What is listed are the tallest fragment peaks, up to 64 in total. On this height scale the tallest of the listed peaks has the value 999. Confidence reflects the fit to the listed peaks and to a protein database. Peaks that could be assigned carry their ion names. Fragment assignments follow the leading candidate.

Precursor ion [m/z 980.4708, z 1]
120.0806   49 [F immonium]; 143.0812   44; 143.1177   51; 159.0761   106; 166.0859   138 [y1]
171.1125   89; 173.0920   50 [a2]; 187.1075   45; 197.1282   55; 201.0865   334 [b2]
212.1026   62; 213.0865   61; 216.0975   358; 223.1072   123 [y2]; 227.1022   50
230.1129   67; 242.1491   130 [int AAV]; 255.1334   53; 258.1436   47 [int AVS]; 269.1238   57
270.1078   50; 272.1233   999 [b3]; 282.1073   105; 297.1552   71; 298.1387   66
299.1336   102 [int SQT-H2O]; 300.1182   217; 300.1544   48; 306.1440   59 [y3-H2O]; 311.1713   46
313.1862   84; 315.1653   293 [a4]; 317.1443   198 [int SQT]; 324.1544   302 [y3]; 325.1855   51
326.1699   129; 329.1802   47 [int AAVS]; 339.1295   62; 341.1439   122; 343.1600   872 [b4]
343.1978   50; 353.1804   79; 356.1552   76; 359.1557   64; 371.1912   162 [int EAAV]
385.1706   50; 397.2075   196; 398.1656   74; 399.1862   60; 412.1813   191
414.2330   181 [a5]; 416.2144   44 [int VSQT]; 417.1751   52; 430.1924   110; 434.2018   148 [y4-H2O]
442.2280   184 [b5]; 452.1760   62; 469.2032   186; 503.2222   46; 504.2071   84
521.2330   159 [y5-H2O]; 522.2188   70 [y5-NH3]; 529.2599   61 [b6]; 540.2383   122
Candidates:
* AEAAVSQTGF: confident
PTMs: none
Error: +2.5 ppm
Bond coverage: 8 of 9
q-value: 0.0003
Neutral mass: 979.464 Da

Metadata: Source organism: Homo sapiens. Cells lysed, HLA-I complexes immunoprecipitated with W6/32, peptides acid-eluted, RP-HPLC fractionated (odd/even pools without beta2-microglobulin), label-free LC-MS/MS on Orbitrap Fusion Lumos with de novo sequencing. Experimental condition: strain: C8166; material: T cell line cells; treatment: HIV-1 IIIB infection; extract: HLA class I-bound peptides (W6/32 immunoprecipitation). The peptides were not produced by a protease digestion step. The instrument used was Orbitrap Fusion Lumos.